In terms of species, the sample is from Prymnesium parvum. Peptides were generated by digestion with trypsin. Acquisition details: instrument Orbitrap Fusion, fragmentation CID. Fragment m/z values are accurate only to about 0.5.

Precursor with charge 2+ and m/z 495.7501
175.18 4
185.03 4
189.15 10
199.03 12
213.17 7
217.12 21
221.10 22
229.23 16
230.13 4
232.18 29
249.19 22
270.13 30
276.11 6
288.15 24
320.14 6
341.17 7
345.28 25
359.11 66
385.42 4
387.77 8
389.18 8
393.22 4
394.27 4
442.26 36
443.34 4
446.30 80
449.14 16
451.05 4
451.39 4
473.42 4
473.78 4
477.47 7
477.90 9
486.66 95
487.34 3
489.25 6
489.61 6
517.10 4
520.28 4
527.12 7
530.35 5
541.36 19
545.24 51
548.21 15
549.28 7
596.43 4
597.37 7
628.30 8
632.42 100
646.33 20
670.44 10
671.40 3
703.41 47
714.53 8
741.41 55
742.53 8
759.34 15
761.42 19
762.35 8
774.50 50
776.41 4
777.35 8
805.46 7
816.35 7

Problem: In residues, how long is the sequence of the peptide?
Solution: 9 residues.

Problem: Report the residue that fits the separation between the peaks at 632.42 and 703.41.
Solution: Subtraction gives 70.99, which matches the residue mass of alanine (A) (71.04).

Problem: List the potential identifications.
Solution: DTAAWTIGR
Confidence in the match: very high, 99%
Alternatives: none

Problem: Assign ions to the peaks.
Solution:
| m/z | ion |
|---|---|
| 632.42 | y5 |
| 486.66 | precursor-H2O^2 |
| 446.30 | y4 |
| 359.11 | b4 |
| 741.41 | b7-H2O |
| 545.24 | b5 |
| 774.50 | y7 |
| 703.41 | y6 |
| 270.13 | b3-H2O |
| 232.18 | y2 |
| 345.28 | y3 |
| 288.15 | b3 |
| 217.12 | b2 |
| 646.33 | b6 |
| 759.34 | b7 |
| 199.03 | b2-H2O |
| 189.15 | a2 |
| 742.53 | b7-H2O isotope |
| 387.77 | y7^2 |
| 628.30 | b6-H2O |
| 341.17 | b4-H2O |
| 816.35 | b8 |
| 175.18 | y1 |